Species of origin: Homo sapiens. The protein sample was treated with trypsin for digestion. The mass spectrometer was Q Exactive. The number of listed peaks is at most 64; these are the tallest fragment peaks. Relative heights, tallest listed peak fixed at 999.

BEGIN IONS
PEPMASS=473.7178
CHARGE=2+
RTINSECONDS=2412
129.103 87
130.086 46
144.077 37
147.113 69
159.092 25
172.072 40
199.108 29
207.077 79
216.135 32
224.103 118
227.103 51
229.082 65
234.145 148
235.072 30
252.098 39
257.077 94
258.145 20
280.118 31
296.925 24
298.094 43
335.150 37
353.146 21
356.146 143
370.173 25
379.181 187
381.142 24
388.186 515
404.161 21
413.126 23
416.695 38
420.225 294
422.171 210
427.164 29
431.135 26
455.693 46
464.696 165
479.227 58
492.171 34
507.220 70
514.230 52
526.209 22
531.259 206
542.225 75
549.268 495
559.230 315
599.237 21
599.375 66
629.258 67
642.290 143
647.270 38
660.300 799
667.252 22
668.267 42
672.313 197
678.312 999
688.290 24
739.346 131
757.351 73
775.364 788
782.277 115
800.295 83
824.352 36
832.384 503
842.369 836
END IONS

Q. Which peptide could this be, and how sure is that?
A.
1. NGPEQ[+0.9840]WSK | 99%

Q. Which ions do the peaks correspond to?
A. y1-H2O at 129.103; y1-NH3 at 130.086; a2 at 144.077; y1 at 147.113; imm W at 159.092; b2 at 172.072; int PE-CO at 199.108; y2-H2O at 216.135; int PE at 227.103; y2 at 234.145; b3-NH3 at 252.098; int PEQ[+0.9840] at 356.146; y6-H2O++ at 379.181; b4-NH3 at 381.142; y6++ at 388.186; y7++ at 416.695; y3 at 420.225; y4-H2O at 531.259; int PEQ[+0.9840]W at 542.225; y4 at 549.268; int PEQ[+0.9840]WS at 629.258; y5-H2O at 660.300; y5 at 678.312; y6-H2O at 757.351; y6 at 775.364; y7 at 832.384

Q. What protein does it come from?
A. Carbonic anhydrase 1 (CA1, P00915), residues 12 to 19.

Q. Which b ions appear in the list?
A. b2.

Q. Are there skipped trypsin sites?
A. No site was missed.

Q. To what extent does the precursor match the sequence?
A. From the calculated m/z, 473.7169, an error of +1.9 ppm follows.